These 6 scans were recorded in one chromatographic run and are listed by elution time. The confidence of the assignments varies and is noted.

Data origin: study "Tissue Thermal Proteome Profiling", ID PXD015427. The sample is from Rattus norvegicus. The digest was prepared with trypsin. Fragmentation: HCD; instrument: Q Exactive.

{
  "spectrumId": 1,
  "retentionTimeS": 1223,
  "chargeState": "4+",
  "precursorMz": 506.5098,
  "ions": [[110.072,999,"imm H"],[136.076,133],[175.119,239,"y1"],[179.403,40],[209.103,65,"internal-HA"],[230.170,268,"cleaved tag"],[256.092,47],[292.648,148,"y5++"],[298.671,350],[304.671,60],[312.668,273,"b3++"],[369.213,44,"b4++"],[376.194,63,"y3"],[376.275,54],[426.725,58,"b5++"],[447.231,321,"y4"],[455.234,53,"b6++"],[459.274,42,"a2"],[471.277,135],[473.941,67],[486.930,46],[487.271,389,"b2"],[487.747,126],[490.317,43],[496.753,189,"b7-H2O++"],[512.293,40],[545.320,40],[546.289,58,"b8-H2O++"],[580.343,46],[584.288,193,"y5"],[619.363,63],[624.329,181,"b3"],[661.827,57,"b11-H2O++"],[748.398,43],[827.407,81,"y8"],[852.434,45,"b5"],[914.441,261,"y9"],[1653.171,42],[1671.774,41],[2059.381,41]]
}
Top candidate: [+229.1629]-QEHLN[+0.9840]GTVSGSVHASNR (prob. 0.90)

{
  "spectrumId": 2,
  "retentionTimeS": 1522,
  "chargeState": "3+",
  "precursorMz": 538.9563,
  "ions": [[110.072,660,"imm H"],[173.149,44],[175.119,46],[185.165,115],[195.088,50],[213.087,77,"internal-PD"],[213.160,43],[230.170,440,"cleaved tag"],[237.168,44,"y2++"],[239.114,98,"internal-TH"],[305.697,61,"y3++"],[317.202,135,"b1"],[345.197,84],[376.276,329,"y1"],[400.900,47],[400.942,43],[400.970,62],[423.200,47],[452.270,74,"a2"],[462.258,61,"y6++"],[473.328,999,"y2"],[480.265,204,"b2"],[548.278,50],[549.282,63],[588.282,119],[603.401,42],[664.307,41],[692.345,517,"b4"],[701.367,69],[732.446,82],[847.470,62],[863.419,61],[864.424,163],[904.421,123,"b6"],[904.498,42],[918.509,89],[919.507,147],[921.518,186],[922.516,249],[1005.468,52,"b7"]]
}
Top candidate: [+229.1629]-SYPDPDTHPK[+229.1629] (prob. 0.99)

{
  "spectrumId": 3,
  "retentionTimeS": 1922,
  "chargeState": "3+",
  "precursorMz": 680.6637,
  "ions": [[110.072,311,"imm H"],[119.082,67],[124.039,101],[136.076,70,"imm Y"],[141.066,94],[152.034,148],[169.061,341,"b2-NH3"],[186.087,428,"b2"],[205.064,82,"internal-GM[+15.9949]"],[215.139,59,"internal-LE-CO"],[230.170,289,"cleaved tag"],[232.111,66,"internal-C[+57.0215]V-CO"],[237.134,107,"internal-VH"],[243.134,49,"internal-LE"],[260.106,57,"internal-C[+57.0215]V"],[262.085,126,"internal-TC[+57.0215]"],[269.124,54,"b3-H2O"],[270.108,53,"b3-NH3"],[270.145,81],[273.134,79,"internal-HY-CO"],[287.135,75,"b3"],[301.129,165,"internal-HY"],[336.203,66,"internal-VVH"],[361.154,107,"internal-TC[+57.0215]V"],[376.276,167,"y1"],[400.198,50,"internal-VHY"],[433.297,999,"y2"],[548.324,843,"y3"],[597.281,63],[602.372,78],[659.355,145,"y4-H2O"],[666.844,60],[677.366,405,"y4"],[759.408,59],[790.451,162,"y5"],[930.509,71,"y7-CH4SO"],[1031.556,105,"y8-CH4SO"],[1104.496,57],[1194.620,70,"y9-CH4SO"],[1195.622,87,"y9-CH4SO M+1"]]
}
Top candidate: GQTC[+57.0215]VVHYTGM[+15.9949]LEDGK[+229.1629] (prob. 0.70); GQTC[+57.0215]VVH[+15.9949]YTGMLEDGK[+229.1629] (prob. 0.15)

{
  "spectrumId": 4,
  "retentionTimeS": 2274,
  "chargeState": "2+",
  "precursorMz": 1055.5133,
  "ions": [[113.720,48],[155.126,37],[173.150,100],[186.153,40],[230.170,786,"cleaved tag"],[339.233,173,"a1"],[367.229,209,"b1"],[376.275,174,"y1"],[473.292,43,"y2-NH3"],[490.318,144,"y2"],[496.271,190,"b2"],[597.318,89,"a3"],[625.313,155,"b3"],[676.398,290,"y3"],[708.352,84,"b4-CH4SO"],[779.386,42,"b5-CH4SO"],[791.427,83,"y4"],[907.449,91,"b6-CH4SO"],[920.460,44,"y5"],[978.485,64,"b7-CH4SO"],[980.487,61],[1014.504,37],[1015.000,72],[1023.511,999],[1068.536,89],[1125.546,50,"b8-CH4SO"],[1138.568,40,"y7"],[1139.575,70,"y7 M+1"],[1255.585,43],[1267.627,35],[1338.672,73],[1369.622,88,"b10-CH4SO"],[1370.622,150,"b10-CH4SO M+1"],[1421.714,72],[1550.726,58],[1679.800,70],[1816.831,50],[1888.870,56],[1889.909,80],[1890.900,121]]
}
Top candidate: [+229.1629]-HEEM[+15.9949]AQAFEDWNK[+229.1629] with an M+1 precursor (prob. 0.99)

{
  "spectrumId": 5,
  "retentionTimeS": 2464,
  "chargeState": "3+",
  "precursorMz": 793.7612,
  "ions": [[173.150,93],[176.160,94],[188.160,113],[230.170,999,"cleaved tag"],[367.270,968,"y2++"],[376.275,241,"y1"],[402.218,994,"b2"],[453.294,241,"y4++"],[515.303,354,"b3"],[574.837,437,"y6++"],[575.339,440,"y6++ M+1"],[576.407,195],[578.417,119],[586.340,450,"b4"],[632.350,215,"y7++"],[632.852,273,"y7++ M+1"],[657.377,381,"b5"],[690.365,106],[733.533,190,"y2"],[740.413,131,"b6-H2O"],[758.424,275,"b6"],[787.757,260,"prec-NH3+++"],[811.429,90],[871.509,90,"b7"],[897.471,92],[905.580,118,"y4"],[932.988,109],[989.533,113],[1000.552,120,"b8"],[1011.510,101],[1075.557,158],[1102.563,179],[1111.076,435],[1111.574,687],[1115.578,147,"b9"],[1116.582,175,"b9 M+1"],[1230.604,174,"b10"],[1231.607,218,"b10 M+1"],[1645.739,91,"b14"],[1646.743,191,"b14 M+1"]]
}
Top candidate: [+229.1629]-GDIAATLEDDNEGDK[+229.1629]K[+229.1629] with an M+1 precursor (prob. 0.99)

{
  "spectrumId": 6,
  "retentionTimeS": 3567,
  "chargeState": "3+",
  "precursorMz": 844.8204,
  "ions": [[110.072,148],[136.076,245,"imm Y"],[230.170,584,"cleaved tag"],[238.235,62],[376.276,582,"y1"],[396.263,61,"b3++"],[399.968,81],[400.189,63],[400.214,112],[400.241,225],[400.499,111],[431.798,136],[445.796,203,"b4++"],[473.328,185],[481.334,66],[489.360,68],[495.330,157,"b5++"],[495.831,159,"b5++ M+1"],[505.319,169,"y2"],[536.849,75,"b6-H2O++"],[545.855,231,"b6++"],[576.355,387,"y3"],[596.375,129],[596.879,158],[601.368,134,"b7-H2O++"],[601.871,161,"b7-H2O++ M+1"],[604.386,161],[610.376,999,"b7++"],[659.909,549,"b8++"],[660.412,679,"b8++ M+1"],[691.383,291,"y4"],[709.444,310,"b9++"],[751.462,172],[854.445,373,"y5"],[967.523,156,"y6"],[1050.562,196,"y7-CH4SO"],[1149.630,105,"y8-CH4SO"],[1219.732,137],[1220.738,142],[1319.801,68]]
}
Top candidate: [+229.1629]-K[+229.1629]FGVVTEVVM[+15.9949]IYDAEK[+229.1629] with an M+1 precursor (prob. 0.99)